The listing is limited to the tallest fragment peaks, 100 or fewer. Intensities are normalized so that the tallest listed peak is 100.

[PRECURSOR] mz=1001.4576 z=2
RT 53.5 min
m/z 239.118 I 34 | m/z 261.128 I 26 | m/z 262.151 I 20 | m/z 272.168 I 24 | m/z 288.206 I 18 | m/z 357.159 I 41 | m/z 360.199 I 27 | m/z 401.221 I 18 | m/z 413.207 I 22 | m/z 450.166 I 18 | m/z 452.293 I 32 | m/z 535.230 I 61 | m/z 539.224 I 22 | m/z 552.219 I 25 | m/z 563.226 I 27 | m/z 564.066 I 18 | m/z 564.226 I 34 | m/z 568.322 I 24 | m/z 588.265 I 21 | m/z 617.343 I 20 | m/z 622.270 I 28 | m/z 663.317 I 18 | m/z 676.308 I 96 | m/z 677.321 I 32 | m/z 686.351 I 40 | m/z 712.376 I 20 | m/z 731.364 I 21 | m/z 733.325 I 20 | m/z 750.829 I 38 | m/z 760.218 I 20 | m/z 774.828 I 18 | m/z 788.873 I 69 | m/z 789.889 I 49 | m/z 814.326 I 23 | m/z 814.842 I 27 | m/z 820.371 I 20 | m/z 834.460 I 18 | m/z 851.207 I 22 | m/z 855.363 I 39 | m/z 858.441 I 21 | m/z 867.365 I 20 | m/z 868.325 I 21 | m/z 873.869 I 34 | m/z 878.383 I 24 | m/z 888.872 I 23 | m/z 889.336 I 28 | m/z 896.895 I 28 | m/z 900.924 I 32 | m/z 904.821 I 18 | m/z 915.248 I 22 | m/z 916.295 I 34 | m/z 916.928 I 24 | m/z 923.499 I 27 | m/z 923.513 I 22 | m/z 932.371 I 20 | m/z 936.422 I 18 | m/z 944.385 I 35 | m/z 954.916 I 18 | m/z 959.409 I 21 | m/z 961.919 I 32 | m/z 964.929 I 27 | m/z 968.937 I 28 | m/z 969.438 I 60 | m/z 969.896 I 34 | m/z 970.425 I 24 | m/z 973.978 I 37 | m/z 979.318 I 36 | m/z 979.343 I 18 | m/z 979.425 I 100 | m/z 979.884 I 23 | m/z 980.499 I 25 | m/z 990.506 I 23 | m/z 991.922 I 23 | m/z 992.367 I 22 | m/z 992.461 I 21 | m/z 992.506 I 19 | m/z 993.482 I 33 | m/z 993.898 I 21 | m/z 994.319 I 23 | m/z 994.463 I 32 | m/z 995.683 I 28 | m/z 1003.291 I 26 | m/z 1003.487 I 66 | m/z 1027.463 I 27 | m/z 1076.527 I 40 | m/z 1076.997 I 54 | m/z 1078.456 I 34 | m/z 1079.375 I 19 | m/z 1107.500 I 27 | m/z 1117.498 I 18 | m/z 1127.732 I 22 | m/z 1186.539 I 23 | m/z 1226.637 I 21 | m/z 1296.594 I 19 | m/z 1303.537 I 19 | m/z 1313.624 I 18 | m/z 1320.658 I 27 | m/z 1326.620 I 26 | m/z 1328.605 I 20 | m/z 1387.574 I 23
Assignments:
y2 +LR: 288.206
y7: 834.460
y12: 1326.620
y14²⁺ +HI: 788.873
b5: 563.226
b6 +I: 676.308
b7 +G: 733.325
b8 +S: 820.371
a5: 535.230
prec-H2O²⁺: 992.461
Interpretation: [Gln->pyro-Glu]-QGQEHIGSSC[Propionamide]SFAEQALR
Assignment confidence: very likely, 90%
Alternatives: none in contention
Chemical formula: C83H128N26O30S | Precursor error: -0.2 ppm | Cleavages seen: 7 of 17 | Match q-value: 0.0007 | From protein: Tripartite motif-containing protein 3 (TRIM3, O75382) | Residues: 243-260 | Organism: Homo sapiens | Residues the ladder does not order: Q1-E4, S9-S11, F12-A16, L17-R18

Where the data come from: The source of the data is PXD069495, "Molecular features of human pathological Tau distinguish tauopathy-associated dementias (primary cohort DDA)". Derived from Homo sapiens. Experimental condition: material: cerebral cortex; clinical group: chronic traumatic encephalopathy; extract: sarkosyl-insoluble fraction. The protease here was trypsin. The experiment used timsTOF Pro as its mass spectrometer.